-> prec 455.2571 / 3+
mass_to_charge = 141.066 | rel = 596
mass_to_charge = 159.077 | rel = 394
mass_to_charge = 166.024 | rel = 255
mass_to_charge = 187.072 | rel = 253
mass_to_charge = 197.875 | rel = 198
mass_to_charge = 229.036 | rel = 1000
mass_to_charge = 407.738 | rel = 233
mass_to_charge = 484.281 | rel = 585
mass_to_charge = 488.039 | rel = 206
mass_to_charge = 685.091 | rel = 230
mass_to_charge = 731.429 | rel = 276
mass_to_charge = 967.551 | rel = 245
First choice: ADPLHVALEVATK 0.90
Mods: none
Mass error: -0.9 ppm
Intensity explained: 39%
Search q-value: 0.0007
From protein: Rho GTPase-activating protein 39 (ARHGAP39, Q9C0H5)
Position in protein: 761-773
Order taken from the database: A1-D2, P3-L4, H5-V6, A7-K13
Assigned peaks:
159.077	a2+
187.072	b2+
484.281	y9++
731.429	y7+
967.551	y9+

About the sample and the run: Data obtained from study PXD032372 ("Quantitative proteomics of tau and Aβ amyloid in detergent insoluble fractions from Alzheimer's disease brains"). The analysed material came from Homo sapiens. Protease for the digest: trypsin. Acquisition details: instrument Orbitrap Eclipse, fragmentation HCD.